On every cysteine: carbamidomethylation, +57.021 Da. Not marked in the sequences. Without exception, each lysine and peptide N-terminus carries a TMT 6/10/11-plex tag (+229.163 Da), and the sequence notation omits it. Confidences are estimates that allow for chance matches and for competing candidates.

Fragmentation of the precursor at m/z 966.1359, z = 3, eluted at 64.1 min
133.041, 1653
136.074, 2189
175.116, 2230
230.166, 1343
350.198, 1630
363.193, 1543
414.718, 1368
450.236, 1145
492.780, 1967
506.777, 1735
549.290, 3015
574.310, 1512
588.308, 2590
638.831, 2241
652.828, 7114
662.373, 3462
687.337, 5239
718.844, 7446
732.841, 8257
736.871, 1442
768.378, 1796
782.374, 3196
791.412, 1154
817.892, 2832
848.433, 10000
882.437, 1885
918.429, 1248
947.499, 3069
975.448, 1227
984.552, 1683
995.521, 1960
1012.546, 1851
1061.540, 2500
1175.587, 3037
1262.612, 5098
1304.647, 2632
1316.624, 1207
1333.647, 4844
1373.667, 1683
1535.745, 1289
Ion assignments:
| m/z | ion |
|---|---|
| 133.04 | C(cam) immonium |
| 136.07 | Y immonium |
| 175.12 | y1 |
| 230.17 | cleaved tag |
| 350.20 | b4++ |
| 363.19 | y3 |
| 414.72 | b5++ |
| 450.24 | b6++ |
| 506.78 | b7++ |
| 549.29 | y5 |
| 588.31 | b8++ |
| 652.83 | b9++ |
| 662.37 | y6 |
| 732.84 | b10++ |
| 782.37 | b11++ |
| 791.41 | y7 |
| 817.89 | b12++ |
| 848.43 | y8 |
| 882.44 | b6-NH3 |
| 918.43 | b14++ |
| 947.50 | y9 |
| 975.45 | b15++ |
| 984.55 | a7 |
| 995.52 | b7-NH3 |
| 1012.55 | b7 |
| 1061.54 | y10 |
| 1175.59 | y11 |
| 1262.61 | y12 |
| 1304.65 | b9 |
| 1316.62 | y13-NH3 |
| 1333.65 | y13 |
Candidate sequences:
1. TPRDEAIYECVASNNVGEISVSTR [99%]
Molecular formula: C118[13C]4H199N34[15N]O44S
Mass error: -13.0 ppm
Explained intensity: 78%
Bond coverage: 18 of 23
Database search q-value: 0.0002
Organism: Mus musculus
Neutral mass: 2895.386 Da
Residues the ladder does not order: T1-D4, S20-V21, S22-T23

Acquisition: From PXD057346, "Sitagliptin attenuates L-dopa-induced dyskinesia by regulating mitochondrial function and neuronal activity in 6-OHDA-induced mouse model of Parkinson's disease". The sample analysed here came from Mus musculus. Experimental condition: run type: fraction series; material: striatum; mixed conditions: vehicle + L-dopa and sitagliptin + L-dopa; fraction: fraction 09. Digestion was done with trypsin. The instrument in this experiment was Orbitrap Exploris 240; ions were fragmented by HCD.